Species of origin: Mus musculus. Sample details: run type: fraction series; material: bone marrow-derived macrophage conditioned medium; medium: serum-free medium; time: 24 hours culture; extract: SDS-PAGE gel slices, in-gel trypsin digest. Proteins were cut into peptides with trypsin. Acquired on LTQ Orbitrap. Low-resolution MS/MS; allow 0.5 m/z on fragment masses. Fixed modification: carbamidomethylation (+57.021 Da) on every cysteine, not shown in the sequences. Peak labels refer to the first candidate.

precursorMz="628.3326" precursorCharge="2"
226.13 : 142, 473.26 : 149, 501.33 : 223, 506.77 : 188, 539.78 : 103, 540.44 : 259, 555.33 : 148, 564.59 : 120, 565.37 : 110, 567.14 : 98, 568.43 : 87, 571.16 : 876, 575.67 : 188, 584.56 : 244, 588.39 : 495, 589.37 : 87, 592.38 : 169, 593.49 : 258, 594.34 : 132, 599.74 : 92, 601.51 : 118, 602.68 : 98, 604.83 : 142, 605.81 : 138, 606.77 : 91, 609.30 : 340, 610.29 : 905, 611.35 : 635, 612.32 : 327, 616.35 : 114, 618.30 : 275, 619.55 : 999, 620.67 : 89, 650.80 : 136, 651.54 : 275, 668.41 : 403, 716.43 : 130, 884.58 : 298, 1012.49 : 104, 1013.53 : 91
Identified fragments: 226.13 b2-H2O, 473.26 b4, 506.77 y9 2+, 540.44 y5, 555.33 b10 2+, 571.16 y10 2+, 588.39 b5, 589.37 b5 iso1, 619.55 prec-H2O 2+, 668.41 y6, 716.43 b6, 884.58 y8, 1012.49 y9
Best candidate: DKKTDQPPQAK (confidence 90%)
PTMs: none
Chemical formula: C53H90N16O19
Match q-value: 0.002
Precursor neutral mass: 1254.651 Da
Stretches of unproven order: P7-A10